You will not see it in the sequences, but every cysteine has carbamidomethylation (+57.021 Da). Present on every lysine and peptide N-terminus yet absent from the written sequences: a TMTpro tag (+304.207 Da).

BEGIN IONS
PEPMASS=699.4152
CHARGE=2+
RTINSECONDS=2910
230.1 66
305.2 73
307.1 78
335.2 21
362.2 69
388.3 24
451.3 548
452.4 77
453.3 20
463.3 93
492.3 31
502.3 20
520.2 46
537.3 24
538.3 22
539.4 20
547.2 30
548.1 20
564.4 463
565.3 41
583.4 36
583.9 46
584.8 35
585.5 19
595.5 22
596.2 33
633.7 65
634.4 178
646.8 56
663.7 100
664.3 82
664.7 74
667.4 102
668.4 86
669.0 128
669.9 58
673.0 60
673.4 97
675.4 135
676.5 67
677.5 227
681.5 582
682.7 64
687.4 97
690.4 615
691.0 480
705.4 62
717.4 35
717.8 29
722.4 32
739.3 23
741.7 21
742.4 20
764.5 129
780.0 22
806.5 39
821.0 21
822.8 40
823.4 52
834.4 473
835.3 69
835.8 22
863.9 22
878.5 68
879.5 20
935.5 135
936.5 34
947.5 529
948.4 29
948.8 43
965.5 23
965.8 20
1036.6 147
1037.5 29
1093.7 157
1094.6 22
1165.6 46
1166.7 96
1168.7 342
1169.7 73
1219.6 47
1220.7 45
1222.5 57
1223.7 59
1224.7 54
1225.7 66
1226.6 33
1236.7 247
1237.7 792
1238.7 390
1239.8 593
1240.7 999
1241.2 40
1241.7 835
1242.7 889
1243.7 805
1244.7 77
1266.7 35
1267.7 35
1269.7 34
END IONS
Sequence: GTGNAELK
Match confidence: 99%
Other contenders: n/a
Mods: only the fixed ones; Molecular formula: C48[13C]14H106N12[15N]4O19; Theoretical neutral mass: 1396.8171 Da; Error: -0.9 ppm; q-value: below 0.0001; Measured neutral mass: 1396.816 Da; Residues the ladder does not order: none
Peak labels: 362.2 b1 | 451.3 y1 | 452.4 y1 13C | 463.3 b2 | 492.3 a3 | 502.3 b3-H2O | 520.2 b3 | 564.4 y2 | 565.3 y2 13C | 634.4 b4 | 675.4 y3-H2O | 677.5 a5 | 687.4 b5-H2O | 690.4 precursor-H2O²⁺ | 705.4 b5 | 764.5 y4 | 806.5 a6 | 834.4 b6 | 835.3 b6 13C | 878.5 y5 | 879.5 y5 13C | 935.5 y6 | 936.5 y6 13C | 947.5 b7 | 948.4 b7 13C | 1036.6 y7 | 1037.5 y7 13C

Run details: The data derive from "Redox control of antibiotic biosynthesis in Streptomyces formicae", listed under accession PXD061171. The biological source of the sample is Streptomyces formicae. Conditions of this sample: material: whole-cell biomass; medium: SFM agar; time: 5 days growth. The proteins underwent trypsin digestion. For these measurements the instrument was Orbitrap Eclipse and fragmentation was done by CID. Fragment masses are of low resolution, good to about 0.5 m/z.